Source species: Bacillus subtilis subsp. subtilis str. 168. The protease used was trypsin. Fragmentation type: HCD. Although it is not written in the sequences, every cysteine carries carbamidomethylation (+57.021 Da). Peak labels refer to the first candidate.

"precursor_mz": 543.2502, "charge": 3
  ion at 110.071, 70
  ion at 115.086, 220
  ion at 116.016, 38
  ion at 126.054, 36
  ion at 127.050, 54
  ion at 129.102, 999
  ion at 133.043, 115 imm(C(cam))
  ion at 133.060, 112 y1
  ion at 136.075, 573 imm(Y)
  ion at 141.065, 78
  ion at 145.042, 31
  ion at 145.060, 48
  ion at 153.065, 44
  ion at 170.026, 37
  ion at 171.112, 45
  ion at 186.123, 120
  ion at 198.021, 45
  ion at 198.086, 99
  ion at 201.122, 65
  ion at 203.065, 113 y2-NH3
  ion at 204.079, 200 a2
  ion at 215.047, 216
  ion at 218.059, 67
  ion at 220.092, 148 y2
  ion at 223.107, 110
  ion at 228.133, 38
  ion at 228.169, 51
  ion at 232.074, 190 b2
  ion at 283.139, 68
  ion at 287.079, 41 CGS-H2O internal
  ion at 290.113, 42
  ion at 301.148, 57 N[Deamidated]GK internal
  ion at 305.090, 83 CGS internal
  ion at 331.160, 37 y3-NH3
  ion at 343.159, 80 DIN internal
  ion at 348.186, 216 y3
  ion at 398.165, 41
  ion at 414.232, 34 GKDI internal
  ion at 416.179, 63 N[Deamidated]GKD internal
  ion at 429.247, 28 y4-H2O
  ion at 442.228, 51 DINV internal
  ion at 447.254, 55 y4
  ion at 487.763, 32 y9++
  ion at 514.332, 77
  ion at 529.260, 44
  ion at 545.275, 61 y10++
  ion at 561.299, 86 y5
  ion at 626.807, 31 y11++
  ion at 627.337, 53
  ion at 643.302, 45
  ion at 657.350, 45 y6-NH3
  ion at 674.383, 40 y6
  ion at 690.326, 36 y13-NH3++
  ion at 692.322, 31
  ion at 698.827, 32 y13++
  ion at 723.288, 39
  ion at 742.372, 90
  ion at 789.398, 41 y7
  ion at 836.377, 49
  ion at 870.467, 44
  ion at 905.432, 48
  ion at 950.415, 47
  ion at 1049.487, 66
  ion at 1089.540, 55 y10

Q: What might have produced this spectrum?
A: ACGSYN[Deamidated]GKDINVKSN (0.99)

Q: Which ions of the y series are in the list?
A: y1, y2, y3, y4, y5, y6, y7, y9, y10, y11 and y13.

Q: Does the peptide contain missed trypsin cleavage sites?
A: Yes, 2: after K8 and K13.